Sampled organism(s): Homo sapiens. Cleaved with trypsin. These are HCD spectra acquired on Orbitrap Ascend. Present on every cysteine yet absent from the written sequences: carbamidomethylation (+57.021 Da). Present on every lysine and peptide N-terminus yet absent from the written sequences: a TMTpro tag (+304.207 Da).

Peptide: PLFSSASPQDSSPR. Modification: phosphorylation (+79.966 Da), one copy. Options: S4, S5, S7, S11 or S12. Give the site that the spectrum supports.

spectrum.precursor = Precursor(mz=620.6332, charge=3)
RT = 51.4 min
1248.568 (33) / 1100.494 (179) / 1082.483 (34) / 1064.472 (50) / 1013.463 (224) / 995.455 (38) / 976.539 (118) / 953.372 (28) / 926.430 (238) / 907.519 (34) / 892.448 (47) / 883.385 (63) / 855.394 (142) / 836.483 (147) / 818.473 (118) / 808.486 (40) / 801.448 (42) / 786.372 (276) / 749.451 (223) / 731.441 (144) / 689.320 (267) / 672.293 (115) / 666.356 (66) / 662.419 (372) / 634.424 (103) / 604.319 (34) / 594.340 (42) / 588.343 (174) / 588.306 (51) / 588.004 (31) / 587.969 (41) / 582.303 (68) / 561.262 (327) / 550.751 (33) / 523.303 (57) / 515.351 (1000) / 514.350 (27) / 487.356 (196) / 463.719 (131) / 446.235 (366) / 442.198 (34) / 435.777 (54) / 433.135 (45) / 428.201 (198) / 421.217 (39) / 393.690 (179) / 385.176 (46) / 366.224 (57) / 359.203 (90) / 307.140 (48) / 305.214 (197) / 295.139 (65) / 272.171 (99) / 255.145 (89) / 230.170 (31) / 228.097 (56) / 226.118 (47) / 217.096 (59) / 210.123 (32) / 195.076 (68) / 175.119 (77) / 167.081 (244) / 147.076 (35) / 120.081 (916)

The modification lies on S7, hence PLFSSAS[Phospho]PQDSSPR. Fits S7, not S5: b5 at 836.483, b6 at 907.519 and y8 at 953.372. Evidence: b4 at 749.451, b5 at 836.483 and b6 at 907.519. Fits S7. Does not fit S4. y4 at 446.235, y5 at 561.262 and y7 at 786.372 can be explained by S7 but not by S11.

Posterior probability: 0.99
Ions assigned: 120.081 is Imm-F; 175.119 is y1; 226.118 is int(PQ); 255.145 is y2-NH3; 272.171 is y2; 305.214 is intact tag; 359.203 is y3; 385.176 is y7-NH3 2+; 393.690 is y7 2+; 428.201 is y8-H3PO4 2+; 446.235 is y4; 463.719 is y9-H3PO4 2+; 487.356 is a2; 515.351 is b2; 550.751 is y11-H3PO4 2+; 561.262 is y5; 587.969 is precursor-H3PO4 3+; 588.306 is precursor-H3PO4 3+ isotope; 634.424 is a3; 662.419 is b3; 672.293 is y6-NH3; 689.320 is y6; 731.441 is b4-H2O; 749.451 is b4; 786.372 is y7; 808.486 is a5; 818.473 is b5-H2O; 836.483 is b5; 855.394 is y8-H3PO4; 907.519 is b6; 926.430 is y9-H3PO4; 953.372 is y8; 976.539 is b7-H3PO4; 1013.463 is y10-H3PO4; 1100.494 is y11-H3PO4